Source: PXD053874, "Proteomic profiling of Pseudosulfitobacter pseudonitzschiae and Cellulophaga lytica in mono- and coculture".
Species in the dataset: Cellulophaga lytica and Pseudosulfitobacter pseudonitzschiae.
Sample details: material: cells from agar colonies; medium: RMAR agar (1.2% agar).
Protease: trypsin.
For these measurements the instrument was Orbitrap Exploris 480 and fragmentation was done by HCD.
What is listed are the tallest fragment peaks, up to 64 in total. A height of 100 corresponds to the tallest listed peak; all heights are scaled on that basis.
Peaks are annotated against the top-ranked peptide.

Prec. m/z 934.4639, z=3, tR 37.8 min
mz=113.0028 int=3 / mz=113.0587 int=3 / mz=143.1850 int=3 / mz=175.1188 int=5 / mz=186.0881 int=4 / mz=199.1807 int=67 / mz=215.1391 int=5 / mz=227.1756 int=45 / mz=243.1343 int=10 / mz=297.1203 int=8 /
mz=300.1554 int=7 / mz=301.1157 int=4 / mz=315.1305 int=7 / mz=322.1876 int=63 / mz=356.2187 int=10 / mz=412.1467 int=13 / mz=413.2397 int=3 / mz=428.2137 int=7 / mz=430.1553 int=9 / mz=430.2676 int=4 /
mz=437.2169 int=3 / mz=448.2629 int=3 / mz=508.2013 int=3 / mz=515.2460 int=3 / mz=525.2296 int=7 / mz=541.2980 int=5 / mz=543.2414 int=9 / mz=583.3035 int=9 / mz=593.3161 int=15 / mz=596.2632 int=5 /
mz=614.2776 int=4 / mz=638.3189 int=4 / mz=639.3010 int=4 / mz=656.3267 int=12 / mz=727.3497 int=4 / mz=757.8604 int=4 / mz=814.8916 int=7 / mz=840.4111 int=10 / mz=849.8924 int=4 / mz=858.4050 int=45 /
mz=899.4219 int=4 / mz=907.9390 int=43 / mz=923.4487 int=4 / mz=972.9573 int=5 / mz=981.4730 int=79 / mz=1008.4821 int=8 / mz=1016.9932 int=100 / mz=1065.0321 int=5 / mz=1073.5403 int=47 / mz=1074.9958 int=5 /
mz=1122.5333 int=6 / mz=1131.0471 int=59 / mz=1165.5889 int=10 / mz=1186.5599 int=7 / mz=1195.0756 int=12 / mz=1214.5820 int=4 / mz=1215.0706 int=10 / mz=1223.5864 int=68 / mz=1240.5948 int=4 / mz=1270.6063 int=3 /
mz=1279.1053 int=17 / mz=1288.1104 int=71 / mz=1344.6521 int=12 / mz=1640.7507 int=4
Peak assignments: y1 +R at 175.12; y2 +F at 322.19; y3 +D at 437.22; y4 +R at 593.32; y9 at 1165.59; y9(2+) at 583.30; y12(2+) +YAD at 757.86; y13(2+) +N at 814.89; y14(2+) +S at 858.41; y15(2+) +V at 907.94; y16(2+) +F at 981.47; y17(2+) +A at 1016.99; y18(2+) +L at 1073.54; y19(2+) +D at 1131.05; y20(2+) +Q at 1195.08; y21(2+) +G at 1223.59; y22(2+) +E at 1288.11; y23(2+) +L at 1344.65; b2 +IL at 227.18; b3 +E at 356.22; b4 +G at 413.24; b5 +Q at 541.30; b6 +D at 656.33; b22(2+) at 1240.59; y14-17(2+) at 849.89; y15-17(2+) at 899.42; y16-17(2+) at 972.96; y17-17(2+) at 1008.48; y19-17(2+) at 1122.53; y20-17(2+) at 1186.56; y21-18(2+) at 1214.58; y21-17(2+) at 1215.07; y22-18(2+) at 1279.11; b6-18 at 638.32; b6-17 at 639.30; a2 at 199.18; GQ internal at 186.09; LE-28 internal at 215.14; LE internal at 243.13; EGQ-18 internal at 297.12; LEG internal at 300.16; GQD internal at 301.12; EGQ internal at 315.13; LEGQ internal at 428.21; EGQD internal at 430.16
Possible identities: {"ILEGQDLAFVSNYADEIKSDRDFR": "almost certain"}
PTMs: none; Formula: C123H189N33O42; Calculated mass: 2800.3668 Da; Intensity explained: 91%; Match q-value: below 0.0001; Protein's organism: Cellulophaga lytica; Observed mass: 2800.370 Da